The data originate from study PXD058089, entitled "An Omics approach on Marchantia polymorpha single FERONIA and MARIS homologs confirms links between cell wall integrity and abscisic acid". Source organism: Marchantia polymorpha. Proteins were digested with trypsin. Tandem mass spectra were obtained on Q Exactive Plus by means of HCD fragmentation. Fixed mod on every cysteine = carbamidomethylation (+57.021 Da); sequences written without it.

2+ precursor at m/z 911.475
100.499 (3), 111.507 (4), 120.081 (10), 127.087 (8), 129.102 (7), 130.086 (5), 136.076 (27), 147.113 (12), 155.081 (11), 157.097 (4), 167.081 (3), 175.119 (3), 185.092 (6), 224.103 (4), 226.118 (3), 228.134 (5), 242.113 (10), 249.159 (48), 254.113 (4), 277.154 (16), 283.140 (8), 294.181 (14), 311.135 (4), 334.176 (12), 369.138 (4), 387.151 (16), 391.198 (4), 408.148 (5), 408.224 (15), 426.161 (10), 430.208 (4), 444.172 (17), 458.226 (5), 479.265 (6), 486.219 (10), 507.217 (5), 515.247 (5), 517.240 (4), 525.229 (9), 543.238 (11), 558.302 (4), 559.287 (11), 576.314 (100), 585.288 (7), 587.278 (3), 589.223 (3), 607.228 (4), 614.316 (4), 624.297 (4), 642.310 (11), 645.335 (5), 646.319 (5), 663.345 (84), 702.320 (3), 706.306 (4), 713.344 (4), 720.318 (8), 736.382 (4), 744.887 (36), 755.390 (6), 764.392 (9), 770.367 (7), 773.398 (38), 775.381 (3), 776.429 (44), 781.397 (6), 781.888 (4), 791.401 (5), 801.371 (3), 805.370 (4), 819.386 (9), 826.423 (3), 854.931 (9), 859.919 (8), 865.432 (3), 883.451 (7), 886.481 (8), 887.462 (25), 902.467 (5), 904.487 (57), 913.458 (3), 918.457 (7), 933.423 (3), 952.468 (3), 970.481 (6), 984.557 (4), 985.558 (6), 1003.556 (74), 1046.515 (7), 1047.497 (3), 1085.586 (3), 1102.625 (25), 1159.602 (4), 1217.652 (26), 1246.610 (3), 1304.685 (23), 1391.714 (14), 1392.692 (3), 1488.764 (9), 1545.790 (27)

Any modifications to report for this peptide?
No, nothing to report.

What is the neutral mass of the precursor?
Mass (neutral) 1820.935 Da, computed as (m/z − 1.00728) × 2.

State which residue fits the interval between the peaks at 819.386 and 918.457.
A residue mass of 99.068, that of valine (V), matches the observed gap of 99.071.

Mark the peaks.
147.113 y1+ +K, 294.181 y2+ +F, 408.224 y3+ +N, 479.265 y4+ +A, 576.314 y5+ +P, 663.345 y6+ +S, 776.429 y7+ +L, 904.487 y8+ +Q, 1003.556 y9+ +V, 1102.625 y10+ +V, 1217.652 y11+ +D, 1304.685 y12+ +S, 1391.714 y13+ +S, 1488.764 y14+ +P, 744.887 y14++, 1545.790 y15+ +G, 773.398 y15++, 854.931 y16++ +Y, 277.154 b2+ +LY, 334.176 b3+ +G, 720.318 b7+, 819.386 b8+ +V, 918.457 b9+ +V, 1046.515 b10+ +Q, 1159.602 b11+ +L, 129.102 y1-H2O+, 130.086 y1-NH3+, 391.198 y3-NH3+, 559.287 y5-NH3+, 645.335 y6-H2O+, 646.319 y6-NH3+, 886.481 y8-H2O+, 887.462 y8-NH3+, 764.392 y15-H2O++, 587.278 b6-H2O+, 801.371 b8-H2O+, 249.159 a2+, 902.467 parent-H2O++, 127.087 int. GP-CO, 155.081 int. GP, 157.097 int. PS-CO, 167.081 int. PS-H2O, 185.092 int. PS, 224.103 int. GPS-H2O, 228.134 int. VQ, 242.113 int. GPS, 283.140 int. PAN, 387.151 int. PSSD, 430.208 int. PANF, 486.219 int. PSSDV, 585.288 int. PSSDVV, 120.081 Imm-F, 136.076 Imm-Y

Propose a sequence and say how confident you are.
LYGPSSDVVQLSPANFK - 99%